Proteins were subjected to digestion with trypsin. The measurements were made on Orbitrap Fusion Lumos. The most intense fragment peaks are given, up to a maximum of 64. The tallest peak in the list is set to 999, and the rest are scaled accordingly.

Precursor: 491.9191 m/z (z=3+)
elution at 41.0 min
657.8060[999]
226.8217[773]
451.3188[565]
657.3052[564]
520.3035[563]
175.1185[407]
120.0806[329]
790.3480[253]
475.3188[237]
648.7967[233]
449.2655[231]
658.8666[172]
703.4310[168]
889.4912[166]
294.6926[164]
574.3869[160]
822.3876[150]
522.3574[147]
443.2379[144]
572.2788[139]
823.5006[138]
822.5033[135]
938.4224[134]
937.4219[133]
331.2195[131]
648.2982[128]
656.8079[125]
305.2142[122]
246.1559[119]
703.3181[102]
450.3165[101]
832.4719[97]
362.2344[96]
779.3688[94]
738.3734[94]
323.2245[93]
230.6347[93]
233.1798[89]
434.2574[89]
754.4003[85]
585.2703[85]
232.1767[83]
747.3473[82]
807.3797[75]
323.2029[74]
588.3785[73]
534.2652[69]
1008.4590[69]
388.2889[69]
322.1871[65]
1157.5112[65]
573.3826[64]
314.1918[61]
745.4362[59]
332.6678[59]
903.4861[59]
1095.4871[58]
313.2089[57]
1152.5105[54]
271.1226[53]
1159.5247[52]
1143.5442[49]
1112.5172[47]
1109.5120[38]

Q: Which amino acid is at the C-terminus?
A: Arginine [R].

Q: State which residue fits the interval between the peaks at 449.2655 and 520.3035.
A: The gap comes to 71.0380. The residue that fits is alanine (A), residue mass 71.0371.

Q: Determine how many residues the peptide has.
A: Its length is 10 residues.

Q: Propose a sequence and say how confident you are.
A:
* [+304.2071]-GSAFSMEERR, 99%

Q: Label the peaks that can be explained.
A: 520.3035 (b3); 175.1185 (y1); 120.0806 (immonium F); 790.3480 (y6-NH3); 449.2655 (b2); 443.2379 (y3-NH3); 572.2788 (y4-NH3); 938.4224 (y7-NH3 iso1); 937.4219 (y7-NH3); 331.2195 (y2); 305.2142 (tag ion); 703.3181 (y5-NH3); 362.2344 (b1); 230.6347 (y3(2+)); 754.4003 (b5); 807.3797 (y6); 1008.4590 (y8-NH3); 314.1918 (y2-NH3); 1095.4871 (y9-NH3); 313.2089 (y2-H2O); 1143.5442 (b8); 1112.5172 (y9)